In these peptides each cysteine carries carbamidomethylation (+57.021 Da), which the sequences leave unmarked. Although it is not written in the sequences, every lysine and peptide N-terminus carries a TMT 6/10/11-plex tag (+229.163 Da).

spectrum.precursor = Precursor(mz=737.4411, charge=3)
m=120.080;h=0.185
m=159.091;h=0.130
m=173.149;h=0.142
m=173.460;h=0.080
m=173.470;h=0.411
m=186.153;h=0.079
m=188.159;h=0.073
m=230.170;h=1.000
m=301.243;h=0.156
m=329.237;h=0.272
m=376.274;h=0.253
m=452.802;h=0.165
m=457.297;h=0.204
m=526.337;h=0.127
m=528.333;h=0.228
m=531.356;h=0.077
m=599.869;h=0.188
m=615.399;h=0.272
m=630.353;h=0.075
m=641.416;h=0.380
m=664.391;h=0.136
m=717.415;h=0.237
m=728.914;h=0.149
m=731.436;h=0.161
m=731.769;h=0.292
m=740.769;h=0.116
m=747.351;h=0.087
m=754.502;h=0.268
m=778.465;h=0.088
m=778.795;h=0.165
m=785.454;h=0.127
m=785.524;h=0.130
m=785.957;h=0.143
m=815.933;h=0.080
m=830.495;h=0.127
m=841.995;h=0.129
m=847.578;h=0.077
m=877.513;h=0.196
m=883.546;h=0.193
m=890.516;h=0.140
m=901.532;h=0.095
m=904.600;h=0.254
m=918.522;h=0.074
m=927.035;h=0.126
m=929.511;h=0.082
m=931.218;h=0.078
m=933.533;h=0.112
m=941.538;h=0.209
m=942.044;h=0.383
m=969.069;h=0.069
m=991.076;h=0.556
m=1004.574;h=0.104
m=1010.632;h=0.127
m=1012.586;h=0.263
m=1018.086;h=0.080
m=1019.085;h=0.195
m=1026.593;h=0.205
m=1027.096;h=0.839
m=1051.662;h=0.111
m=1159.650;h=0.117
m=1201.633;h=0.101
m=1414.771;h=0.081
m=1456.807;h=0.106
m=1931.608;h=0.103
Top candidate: no reliable match

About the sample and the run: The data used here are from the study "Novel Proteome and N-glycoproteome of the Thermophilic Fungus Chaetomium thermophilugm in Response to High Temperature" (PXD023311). Species: Thermochaetoides thermophila. Conditions of this sample: strain: CGMCC 3.17990; material: mycelium; medium: CCM medium; time: 3 days growth; temperature: 30, 50 and 55 °C mixed in one TMT set; fraction: 9. The proteins underwent trypsin digestion. The peptide ions were fragmented by HCD; the mass spectrometer was Q Exactive Plus.